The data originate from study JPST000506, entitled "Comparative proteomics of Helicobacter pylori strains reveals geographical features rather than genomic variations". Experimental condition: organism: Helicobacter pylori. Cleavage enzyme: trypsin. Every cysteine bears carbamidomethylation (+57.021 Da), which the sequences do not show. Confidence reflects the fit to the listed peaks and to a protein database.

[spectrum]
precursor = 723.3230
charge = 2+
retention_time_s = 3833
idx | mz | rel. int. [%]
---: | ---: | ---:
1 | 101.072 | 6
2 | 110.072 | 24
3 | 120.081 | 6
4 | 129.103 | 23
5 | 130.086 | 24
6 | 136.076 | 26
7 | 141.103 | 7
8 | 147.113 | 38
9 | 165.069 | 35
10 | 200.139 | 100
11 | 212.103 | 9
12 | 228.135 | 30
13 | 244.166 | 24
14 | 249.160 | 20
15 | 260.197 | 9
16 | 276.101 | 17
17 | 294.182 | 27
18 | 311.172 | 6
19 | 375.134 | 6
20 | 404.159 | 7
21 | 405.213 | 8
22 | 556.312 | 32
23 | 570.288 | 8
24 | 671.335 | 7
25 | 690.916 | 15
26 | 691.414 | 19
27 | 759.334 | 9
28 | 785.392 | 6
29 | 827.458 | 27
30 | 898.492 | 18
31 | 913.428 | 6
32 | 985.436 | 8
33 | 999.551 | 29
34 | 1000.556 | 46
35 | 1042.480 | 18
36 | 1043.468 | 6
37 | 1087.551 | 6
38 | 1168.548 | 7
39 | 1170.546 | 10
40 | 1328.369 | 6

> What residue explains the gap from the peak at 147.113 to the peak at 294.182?
The spacing of 147.069 matches phenylalanine (F), whose residue mass is 147.068.

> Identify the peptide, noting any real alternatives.
M[Oxidation]QQEQNTFEFK
Match probability: 99%
Alternatives: n/a

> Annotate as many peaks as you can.
147.113 [y1], 294.182 [y2], 130.086 [y1-NH3], 129.103 [y1-H2O], 1042.480 [y8], 276.101 [b2], 1170.546 [y9], 212.103 [b2-CH4SO], 405.213 [y3-H2O], 570.288 [y4], 404.159 [b3], 671.335 [y5], 913.428 [y7], 785.392 [y6], 101.072 [imm. Q], 120.081 [imm. F]

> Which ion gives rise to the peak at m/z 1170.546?
It is y9 at m/z 1170.546: the last 9 residues (QEQNTFEFK), charge 1+.

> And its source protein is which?
Exodeoxyribonuclease III (xth, A0AB74KKX4, Helicobacter pylori), residues 38 to 48; it is shared, with other genes numbering 30.